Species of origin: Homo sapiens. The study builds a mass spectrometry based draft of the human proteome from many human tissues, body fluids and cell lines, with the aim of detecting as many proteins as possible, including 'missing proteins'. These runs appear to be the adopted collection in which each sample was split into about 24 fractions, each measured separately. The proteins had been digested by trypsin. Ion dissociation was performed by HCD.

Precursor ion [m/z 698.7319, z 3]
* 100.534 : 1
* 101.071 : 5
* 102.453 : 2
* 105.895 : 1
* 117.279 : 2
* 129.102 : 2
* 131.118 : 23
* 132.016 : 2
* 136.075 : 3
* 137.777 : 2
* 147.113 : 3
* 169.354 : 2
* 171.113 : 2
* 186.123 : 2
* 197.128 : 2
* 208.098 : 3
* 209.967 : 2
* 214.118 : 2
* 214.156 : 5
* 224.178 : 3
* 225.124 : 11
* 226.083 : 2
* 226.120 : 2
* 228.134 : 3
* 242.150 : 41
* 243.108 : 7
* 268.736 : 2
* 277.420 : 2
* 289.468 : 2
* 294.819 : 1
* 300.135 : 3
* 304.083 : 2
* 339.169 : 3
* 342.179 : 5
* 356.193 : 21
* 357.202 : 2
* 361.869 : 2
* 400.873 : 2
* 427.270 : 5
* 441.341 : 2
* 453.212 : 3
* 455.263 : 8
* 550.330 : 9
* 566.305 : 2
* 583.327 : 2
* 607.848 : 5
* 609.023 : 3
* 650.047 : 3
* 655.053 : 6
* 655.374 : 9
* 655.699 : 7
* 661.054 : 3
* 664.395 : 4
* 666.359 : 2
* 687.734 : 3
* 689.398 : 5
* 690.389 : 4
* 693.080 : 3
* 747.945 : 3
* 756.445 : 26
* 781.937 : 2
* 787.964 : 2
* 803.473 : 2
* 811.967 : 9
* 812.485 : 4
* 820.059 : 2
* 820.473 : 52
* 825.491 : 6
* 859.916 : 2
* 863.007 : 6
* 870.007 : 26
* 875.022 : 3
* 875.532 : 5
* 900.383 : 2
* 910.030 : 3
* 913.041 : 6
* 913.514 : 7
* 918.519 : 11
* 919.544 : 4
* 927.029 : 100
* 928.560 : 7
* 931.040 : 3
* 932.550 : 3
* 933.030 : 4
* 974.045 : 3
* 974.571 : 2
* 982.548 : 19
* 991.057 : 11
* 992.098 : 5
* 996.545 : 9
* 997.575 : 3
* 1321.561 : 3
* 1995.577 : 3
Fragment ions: 147.113: y_1 +K, 550.330: y_8++, 607.848: y_9++ +D, 756.445: y_12++ +IAL, 820.473: y_13++ +Q, 870.007: y_14++ +V, 927.029: y_15++ +N, 991.057: y_16++ +Q, 242.150: b_2 +LQ, 356.193: b_3 +N, 455.263: b_4 +V, 583.327: b_5 +Q, 129.102: y_1-H2O, 655.374: y_10-H2O++, 811.967: y_13-NH3++, 918.519: y_15-NH3++, 982.548: y_16-NH3++, 225.124: b_2-NH3, 339.169: b_3-NH3, 214.156: a_2, 427.270: a_4, 186.123: int(NV-CO), 214.118: int(NV), 228.134: int(VQ), 243.108: int(QN), 342.179: int(QNV), 101.071: imm(Q), 136.075: imm(Y)
Hits: {"LQNVQIALDYLRHRQVK": "99%"}
Mods: none
Chemical formula: C93H156N30O25
Calculated mass: 2093.1858 Da
Error: -5.7 ppm
Share of listed intensity explained: 65%
Bond coverage: 8 of 16
Measured neutral mass: 2093.174 Da
Residues the ladder does not order: I6-L8, Y10-V16